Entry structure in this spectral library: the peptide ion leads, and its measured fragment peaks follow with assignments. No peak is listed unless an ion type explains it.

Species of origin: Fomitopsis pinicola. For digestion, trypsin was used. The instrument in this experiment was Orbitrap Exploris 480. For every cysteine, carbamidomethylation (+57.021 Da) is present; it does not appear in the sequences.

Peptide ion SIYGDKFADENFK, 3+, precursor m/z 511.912
120.080,1811 <imm F>
129.102,4370 <y1-H2O>
130.086,793 <y1-NH3>
136.076,3403 <imm Y>
147.113,1105 <y1>
173.128,9999 <a2>
201.125,994 <b2>
244.131,539 <int(DK)>
294.181,838 <y2>
391.202,444 <y3-NH3>
499.749,362 <y8^2+>
667.306,903 <y11^2+>
723.334,1256 <y6>
870.401,1573 <y7>
Confidence: confident